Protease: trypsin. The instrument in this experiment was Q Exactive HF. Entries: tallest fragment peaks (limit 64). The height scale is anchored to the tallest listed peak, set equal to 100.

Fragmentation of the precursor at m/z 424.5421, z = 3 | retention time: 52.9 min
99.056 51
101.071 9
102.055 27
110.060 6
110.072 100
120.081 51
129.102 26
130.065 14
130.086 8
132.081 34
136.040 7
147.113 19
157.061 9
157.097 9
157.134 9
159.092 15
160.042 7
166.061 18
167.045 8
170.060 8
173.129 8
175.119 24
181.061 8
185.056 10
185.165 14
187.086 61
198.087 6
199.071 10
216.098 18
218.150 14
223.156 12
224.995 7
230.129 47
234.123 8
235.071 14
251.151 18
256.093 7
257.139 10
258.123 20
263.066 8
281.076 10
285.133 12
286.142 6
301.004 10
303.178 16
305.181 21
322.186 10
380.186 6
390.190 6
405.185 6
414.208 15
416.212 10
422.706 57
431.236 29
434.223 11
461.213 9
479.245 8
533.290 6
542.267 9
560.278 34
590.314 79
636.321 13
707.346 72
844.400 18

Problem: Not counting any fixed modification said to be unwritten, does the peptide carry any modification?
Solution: None to report.

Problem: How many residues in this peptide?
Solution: The peptide has 10 residues.

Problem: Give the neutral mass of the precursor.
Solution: Subtract 1.00728 from the m/z and multiply the result by 3: 1270.604 Da.

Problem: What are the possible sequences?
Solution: NEAIHFEQQR
Assignment confidence: secure, 99%

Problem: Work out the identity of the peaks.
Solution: {"H immonium": 110.07, "y5": 707.35, "y6^2+": 422.71, "F immonium": 120.08, "y4": 560.28, "y3": 431.24, "E immonium": 102.06, "y1": 175.12, "a2": 216.10, "y6": 844.40, "y2": 303.18, "y3-NH3": 414.21, "internal AIH": 322.19, "Q immonium": 101.07, "y4-H2O": 542.27, "y7^2+": 479.25}

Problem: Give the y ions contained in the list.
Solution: y1, y2, y3, y4, y5, y6 and y7.

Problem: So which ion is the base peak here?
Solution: For m/z 110.072, the assignment is H immonium: the immonium ion of histidine.